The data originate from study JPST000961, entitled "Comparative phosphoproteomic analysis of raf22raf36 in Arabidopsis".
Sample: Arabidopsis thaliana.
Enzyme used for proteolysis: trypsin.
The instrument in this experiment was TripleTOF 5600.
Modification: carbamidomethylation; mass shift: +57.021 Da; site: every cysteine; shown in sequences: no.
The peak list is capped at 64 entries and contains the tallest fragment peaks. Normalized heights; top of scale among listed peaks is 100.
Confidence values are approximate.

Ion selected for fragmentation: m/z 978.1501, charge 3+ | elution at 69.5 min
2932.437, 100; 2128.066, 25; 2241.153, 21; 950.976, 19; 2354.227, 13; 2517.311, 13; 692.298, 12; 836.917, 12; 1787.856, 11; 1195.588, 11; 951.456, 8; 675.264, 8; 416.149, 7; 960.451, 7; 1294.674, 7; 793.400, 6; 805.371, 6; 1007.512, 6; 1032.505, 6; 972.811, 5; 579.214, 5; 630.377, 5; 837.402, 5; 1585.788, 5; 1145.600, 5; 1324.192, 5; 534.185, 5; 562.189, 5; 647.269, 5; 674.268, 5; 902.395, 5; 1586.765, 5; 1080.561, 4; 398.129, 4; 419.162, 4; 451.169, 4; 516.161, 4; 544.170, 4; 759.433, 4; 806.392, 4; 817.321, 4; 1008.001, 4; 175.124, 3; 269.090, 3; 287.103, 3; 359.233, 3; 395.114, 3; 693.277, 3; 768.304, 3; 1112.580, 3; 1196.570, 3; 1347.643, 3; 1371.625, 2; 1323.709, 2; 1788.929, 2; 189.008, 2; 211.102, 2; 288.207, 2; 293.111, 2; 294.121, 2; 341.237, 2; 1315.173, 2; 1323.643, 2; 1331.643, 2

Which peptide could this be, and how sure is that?
  DGNEYLINLIDSPGHVDFSSEVTAALR, very high

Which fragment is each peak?
269.090 -> b3-H2O, 287.103 -> b3, 288.207 -> y2, 293.111 -> int EY, 359.233 -> y3, 398.129 -> b4-H2O, 416.149 -> b4, 562.189 -> b5-NH3, 579.214 -> b5, 674.268 -> b6-H2O, 675.264 -> b6-NH3, 692.298 -> b6, 759.433 -> y7, 793.400 -> y15(2+), 805.371 -> b7, 836.917 -> y16(2+), 902.395 -> b8-NH3, 950.976 -> y18(2+), 1007.512 -> y19(2+), 1032.505 -> b9, 1080.561 -> y10, 1112.580 -> y21-NH3(2+), 1145.600 -> b10, 1195.588 -> y11, 1294.674 -> y12, 1315.173 -> y24-NH3(2+), 1347.643 -> b12, 1585.788 -> y15, 1787.856 -> y17, 2128.066 -> y20, 2241.153 -> y21, 2354.227 -> y22, 2517.311 -> y23, 2932.437 -> precursor

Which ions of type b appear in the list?
b3, b4, b5, b6, b7, b9, b10 and b12.